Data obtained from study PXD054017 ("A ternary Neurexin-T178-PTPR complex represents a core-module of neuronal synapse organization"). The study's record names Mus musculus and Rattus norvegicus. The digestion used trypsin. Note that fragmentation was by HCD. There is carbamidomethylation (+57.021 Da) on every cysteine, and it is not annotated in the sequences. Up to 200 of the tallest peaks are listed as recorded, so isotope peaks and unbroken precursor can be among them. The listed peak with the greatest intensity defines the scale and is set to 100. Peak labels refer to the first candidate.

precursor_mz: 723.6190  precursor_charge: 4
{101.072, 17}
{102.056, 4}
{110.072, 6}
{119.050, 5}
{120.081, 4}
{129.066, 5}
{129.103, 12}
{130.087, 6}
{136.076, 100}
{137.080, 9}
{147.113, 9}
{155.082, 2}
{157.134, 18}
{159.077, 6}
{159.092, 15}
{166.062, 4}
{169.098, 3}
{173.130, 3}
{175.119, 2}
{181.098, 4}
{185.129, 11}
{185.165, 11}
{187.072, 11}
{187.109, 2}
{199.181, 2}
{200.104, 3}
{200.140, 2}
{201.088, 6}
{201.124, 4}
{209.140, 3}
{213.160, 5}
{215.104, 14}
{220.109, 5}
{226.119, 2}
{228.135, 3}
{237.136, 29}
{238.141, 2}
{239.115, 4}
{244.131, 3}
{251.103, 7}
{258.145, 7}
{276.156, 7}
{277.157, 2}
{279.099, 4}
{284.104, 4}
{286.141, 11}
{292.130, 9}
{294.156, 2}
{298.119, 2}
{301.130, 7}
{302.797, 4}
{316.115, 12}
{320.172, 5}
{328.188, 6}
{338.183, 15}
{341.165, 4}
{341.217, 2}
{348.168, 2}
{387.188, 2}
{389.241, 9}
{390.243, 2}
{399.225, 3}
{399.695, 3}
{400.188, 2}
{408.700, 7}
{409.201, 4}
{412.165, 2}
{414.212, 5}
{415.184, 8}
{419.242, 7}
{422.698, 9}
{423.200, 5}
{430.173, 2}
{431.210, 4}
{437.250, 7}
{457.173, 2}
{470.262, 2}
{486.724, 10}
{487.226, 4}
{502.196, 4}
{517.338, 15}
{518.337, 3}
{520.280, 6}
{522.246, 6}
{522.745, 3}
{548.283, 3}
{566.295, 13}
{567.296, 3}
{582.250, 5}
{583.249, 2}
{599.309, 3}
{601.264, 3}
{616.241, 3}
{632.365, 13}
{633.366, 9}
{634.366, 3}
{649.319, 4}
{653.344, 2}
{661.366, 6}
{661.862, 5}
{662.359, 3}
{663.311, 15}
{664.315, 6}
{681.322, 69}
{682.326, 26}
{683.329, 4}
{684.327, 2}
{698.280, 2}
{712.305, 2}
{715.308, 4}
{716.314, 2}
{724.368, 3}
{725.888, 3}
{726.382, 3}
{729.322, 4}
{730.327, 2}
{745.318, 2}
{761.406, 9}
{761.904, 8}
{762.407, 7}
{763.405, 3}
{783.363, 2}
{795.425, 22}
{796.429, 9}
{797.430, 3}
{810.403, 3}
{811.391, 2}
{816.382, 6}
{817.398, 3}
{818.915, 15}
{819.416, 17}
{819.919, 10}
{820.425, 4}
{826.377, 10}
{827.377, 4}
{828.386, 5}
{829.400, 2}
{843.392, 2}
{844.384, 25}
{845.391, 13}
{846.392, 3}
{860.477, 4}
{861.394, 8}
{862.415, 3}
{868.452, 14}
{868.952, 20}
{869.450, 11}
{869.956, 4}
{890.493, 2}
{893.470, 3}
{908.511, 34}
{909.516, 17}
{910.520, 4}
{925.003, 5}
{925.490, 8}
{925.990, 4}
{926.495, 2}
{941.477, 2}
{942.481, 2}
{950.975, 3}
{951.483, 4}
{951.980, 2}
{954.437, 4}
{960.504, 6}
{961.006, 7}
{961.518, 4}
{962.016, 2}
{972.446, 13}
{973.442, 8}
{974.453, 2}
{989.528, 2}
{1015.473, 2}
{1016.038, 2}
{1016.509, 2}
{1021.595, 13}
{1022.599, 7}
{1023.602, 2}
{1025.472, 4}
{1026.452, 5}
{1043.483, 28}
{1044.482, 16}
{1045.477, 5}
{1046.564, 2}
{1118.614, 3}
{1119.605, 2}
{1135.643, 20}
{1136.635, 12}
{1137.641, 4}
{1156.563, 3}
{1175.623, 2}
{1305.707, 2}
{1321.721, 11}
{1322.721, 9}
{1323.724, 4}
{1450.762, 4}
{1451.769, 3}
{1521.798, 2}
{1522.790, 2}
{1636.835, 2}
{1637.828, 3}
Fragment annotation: 147.11 y1; 276.16 y2; 389.24 y3; 517.34 y4; 632.37 y5; 795.43 y6; 908.51 y7; 1021.60 y8; 1135.64 y9; 1321.72 y10; 661.37 y10++; 1450.76 y11; 725.89 y11++; 1521.80 y12; 761.41 y12++; 1636.84 y13; 818.92 y13++; 868.45 y14++; 925.00 y15++; 960.50 y16++; 237.14 b2; 338.18 b3; 437.25 b4; 566.30 b5; 681.32 b6; 341.17 b6++; 844.38 b7; 422.70 b7++; 972.45 b8; 486.72 b8++; 1043.48 b9; 522.25 b9++; 1156.56 b10; 129.10 y1-H2O; 130.09 y1-NH3; 258.15 y2-H2O; 890.49 y7-H2O; 1118.61 y9-NH3; 810.40 y13-NH3++; 1016.04 y17-NH3++; 320.17 b3-H2O; 419.24 b4-H2O; 548.28 b5-H2O; 663.31 b6-H2O; 826.38 b7-H2O; 954.44 b8-H2O; 1025.47 b9-H2O; 1026.45 b9-NH3; 209.14 a2; 157.13 AI-CO internal; 159.08 DA-CO internal; 173.13 TV-CO internal; 185.13 AI internal; 185.17 IV-CO internal; 187.07 DA internal; 187.11 VD-CO internal; 200.10 QA internal; 200.14 NI-CO internal; 201.09 AE internal; 201.12 TV internal; 213.16 IV internal; 215.10 VD internal; 228.14 NI internal; 239.12 HT internal; 244.13 DK internal; 251.10 DY-CO internal; 277.16 LY internal; 279.10 DY internal; 286.14 VDA internal; 292.13 YQ internal; 301.13 WN internal; 316.12 DAE internal; 328.19 IVD internal; 341.22 NIL internal; 390.24 ILY internal; 399.23 AIVD internal; 412.17 EWN-H2O internal; 414.21 WNI internal; 415.18 VDAE internal; 430.17 EWN internal; 502.20 DAEW internal; 520.28 LYDK internal; 101.07 Imm-Q; 102.06 Imm-E; 110.07 Imm-H; 136.08 Imm-Y; 159.09 Imm-W; 137.08 Imm-Y isotope; 238.14 b2 isotope; 423.20 b7++ isotope; 487.23 b8++ isotope; 518.34 y4 isotope; 522.75 b9++ isotope; 567.30 b5 isotope; 633.37 y5 isotope; 634.37 y5 2nd isotope; 661.86 y10++ isotope; 662.36 y10++ 2nd isotope; 664.32 b6-H2O isotope; 682.33 b6 isotope; 683.33 b6 2nd isotope; 684.33 b6 3rd isotope; 761.90 y12++ isotope; 762.41 y12++ 2nd isotope; 796.43 y6 isotope; 797.43 y6 2nd isotope; 819.42 y13++ isotope; 819.92 y13++ 2nd isotope; 820.43 y13++ 3rd isotope; 827.38 b7-H2O isotope; 845.39 b7 isotope; 846.39 b7 2nd isotope; 868.95 y14++ isotope; 869.45 y14++ 2nd isotope; 869.96 y14++ 3rd isotope; 909.52 y7 isotope; 910.52 y7 2nd isotope; 961.01 y16++ isotope; 973.44 b8 isotope; 974.45 b8 2nd isotope; 1022.60 y8 isotope; 1023.60 y8 2nd isotope; 1044.48 b9 isotope; 1045.48 b9 2nd isotope; 1322.72 y10 isotope; 1323.72 y10 2nd isotope; 1451.77 y11 isotope; 1522.79 y12 isotope; 1637.83 y13 isotope
Candidate peptides:
- VHTVEDYQAIVDAEWNILYDKLEK, secure
Mods: none; Share of listed intensity explained: 83%; Backbone bonds with an ion: 22 of 23; Residues whose order the peaks leave open: V1-H2